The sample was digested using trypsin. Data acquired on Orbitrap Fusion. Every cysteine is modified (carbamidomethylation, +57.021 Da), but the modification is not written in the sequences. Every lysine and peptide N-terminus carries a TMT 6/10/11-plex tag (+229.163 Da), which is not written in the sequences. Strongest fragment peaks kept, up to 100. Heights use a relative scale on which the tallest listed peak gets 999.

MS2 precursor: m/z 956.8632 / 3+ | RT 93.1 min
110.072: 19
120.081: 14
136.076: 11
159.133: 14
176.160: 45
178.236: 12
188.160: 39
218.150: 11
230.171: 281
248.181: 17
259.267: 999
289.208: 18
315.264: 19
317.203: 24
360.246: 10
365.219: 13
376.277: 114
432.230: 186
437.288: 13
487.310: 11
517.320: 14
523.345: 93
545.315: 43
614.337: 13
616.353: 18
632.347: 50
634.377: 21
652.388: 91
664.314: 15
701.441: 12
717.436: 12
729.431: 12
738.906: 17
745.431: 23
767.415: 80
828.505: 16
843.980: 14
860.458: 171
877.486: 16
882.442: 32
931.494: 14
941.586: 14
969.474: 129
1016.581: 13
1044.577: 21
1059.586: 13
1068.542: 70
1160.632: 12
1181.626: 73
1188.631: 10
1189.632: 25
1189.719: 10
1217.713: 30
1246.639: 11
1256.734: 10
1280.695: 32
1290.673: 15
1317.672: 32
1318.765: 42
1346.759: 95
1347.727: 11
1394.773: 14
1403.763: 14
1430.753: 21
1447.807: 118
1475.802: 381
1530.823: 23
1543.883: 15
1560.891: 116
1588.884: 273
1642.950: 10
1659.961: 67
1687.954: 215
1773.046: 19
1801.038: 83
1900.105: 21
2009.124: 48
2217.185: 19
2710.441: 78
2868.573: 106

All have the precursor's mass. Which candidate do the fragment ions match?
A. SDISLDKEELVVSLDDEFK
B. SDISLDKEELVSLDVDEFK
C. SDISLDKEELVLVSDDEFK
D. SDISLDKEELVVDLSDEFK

Option: C; peptide: SDISLDKEELVLVSDDEFK. Matched fragment ions of the b and y series: 20 for A, 19 for B, 24 for C and 19 for D.

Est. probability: 0.99
Fragment assignments: 120.081 [Imm-F], 230.171 [tag ion], 289.208 [a1], 317.203 [b1], 376.277 [y1], 432.230 [b2], 487.310 [KE internal], 517.320 [a3], 523.345 [y2], 545.315 [b3], 614.337 [b4-18], 616.353 [KEE internal], 632.347 [b4], 634.377 [y3-18], 652.388 [y3], 717.436 [a5], 729.431 [KEEL internal], 745.431 [b5], 767.415 [y4], 860.458 [b6], 882.442 [y5], 969.474 [y6], 1068.542 [y7], 1181.626 [y8], 1189.719 [a7], 1217.713 [b7], 1280.695 [y9], 1318.765 [a8], 1346.759 [b8], 1447.807 [a9], 1475.802 [b9], 1560.891 [a10], 1588.884 [b10], 1659.961 [a11], 1687.954 [b11], 1773.046 [a12], 1801.038 [b12], 1900.105 [b13], 2009.124 [y13], 2217.185 [b16], 2868.573 [precursor]